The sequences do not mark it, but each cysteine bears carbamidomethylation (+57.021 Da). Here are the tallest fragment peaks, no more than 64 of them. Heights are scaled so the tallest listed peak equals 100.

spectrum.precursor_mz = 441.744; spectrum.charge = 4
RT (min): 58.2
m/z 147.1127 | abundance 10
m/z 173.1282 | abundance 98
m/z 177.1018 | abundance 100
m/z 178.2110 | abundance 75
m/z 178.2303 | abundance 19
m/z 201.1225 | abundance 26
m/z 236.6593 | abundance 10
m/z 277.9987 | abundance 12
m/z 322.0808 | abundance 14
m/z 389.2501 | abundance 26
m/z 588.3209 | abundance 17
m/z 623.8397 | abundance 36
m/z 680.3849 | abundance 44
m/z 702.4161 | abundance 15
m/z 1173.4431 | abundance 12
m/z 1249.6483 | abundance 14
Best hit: GFSLLATEDKEALK(gg)K
Probability correct: 0.85
Modified residues: a diglycine remnant of ubiquitin on K14 | Chemical formula: C78H130N20O26 | Calculated monoisotopic mass: 1762.9465 Da | Bonds covered: 6 of 14 | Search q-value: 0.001 | Protein match: Poly [ADP-ribose] polymerase 1 (PARP1, P09874) | Residues: 183-197 | Protein's organism: Homo sapiens | Measured neutral mass: 1762.947 Da | Order not shown by the fragments: G1-L4, T7-K10, E11-L13
Peak labels: a2 at 177.10, internal SL-CO at 173.13, y11²⁺ at 680.38, y10²⁺ at 623.84, internal SL at 201.12, y2 at 389.25, y9²⁺ at 588.32, y5 at 702.42, y1 at 147.11

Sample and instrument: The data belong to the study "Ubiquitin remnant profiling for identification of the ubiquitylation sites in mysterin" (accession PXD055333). organism=Homo sapiens. Sample conditions: strain: HEK293T; material: cells; genotype: mysterin RING finger and ATPase mutant (H4014N/K2426A/K2775A) overexpression; extract: K-ε-GG ubiquitin remnant peptide enrichment. enzyme=trypsin. Fragment spectra were generated by HCD and measured on Orbitrap Fusion Lumos.